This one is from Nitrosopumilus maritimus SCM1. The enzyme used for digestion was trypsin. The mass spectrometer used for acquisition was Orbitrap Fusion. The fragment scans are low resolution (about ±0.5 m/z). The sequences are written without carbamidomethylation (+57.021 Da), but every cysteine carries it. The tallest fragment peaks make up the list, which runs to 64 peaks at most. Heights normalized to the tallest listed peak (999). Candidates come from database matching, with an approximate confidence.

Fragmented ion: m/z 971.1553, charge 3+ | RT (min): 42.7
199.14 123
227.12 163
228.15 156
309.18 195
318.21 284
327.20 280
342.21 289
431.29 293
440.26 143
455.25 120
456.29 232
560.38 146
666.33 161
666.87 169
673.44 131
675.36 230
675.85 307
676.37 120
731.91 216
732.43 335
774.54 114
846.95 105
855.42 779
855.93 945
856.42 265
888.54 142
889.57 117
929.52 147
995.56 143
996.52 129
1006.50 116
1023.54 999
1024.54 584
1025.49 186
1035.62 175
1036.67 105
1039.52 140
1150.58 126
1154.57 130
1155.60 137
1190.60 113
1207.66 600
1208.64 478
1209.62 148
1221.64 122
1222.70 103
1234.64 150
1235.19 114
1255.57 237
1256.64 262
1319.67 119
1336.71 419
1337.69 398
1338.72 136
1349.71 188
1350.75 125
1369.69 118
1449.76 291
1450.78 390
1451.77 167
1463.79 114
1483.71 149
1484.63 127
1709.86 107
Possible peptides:
1. SENNPDRPIPTQILEGDFNTLEIGNK, probability 99%
Theoretical neutral mass: 2910.4359 Da | Precursor error: +2.8 ppm | Taxon: Nitrosopumilus maritimus | Neutral mass: 2910.444 Da | Stretches of unproven order: S1-N4, P5-I9, P10-T11, G24-K26
Fragment assignments:
- 1023.54: b(9)
- 1207.66: y(11)
- 1024.54: b(9) M+1
- 1208.64: y(11) M+1
- 1336.71: y(12)
- 1337.69: y(12) M+1
- 431.29: y(4)
- 1449.76: y(13)
- 318.21: y(3)
- 675.36: b(12)^2
- 731.91: b(13)^2
- 1349.71: b(12)
- 1035.62: y(9)
- 1234.64: y(22)^2
- 560.38: y(5)
- 995.56: a(9)
- 888.54: y(8)
- 673.44: y(6)
- 1150.58: y(10)
- 1350.75: b(12) M+1
- 199.14: b(2)-H2O
- 1221.64: b(11)
- 1319.67: y(12)-NH3
- 1006.50: b(9)-NH3
- 774.54: y(7)
- 1190.60: y(11)-NH3
- 1036.67: y(9) M+1
- 1222.70: b(11) M+1